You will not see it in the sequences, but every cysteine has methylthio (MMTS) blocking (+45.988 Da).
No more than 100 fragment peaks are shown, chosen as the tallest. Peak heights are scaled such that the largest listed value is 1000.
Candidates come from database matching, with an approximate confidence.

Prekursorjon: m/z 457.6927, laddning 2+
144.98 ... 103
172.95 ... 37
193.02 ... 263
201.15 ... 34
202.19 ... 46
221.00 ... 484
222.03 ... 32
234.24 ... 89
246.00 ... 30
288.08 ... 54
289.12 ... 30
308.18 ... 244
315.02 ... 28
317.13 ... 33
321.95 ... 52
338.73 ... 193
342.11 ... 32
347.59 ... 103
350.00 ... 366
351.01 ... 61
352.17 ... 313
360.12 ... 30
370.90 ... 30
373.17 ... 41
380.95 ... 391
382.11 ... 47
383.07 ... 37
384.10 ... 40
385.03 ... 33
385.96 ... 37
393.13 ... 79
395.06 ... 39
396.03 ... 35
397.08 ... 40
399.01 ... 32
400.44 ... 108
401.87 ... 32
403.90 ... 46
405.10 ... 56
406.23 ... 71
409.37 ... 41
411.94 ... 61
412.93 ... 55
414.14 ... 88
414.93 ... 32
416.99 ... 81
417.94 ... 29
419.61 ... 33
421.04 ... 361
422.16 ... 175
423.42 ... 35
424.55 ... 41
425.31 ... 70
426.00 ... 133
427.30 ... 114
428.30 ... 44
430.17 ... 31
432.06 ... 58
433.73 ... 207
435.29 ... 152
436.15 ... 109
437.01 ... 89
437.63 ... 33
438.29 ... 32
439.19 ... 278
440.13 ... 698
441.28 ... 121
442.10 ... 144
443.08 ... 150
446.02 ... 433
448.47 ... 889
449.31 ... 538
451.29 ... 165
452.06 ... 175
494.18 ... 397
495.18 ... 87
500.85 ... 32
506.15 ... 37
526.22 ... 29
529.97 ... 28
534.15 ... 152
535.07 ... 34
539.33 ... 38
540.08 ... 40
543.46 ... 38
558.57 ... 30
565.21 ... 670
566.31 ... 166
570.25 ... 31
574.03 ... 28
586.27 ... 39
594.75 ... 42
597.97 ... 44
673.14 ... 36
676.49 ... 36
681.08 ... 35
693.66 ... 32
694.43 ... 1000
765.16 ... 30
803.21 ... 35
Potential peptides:
1. CAEAIM(ox)SK: 99%
Formula: C35H63N9O13S3
Calculated monoisotopic mass: 913.3707 Da
Error: +0.1 ppm
Share of listed intensity explained: 45%
Bond coverage: 5 of 7
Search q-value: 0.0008
Protein match: Myosin-4 (unc-54, P02566)
Protein positions: 746-753
Neutral mass: 913.371 Da
Order not shown by the fragments: C1-A2, S7-K8
Labelled peaks:
- 380.95: y3
- 494.18: y4
- 565.21: y5
- 694.43: y6
- 347.59: y6^2
- 221.00: b2
- 350.00: b3
- 421.04: b4
- 534.15: b5
- 681.08: b6
- 338.73: y6-18^2
- 193.02: a2
- 448.47: p-18^2
- 351.01: b3 isotope
- 382.11: y3 isotope
- 495.18: y4 isotope
- 535.07: b5 isotope
- 566.31: y5 isotope

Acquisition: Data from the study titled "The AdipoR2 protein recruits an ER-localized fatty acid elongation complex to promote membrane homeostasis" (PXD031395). Species in the dataset: Caenorhabditis elegans and Homo sapiens. Digestion of the proteins employed trypsin. Peptides were fragmented with CID. Fragment tolerance: 0.5 m/z.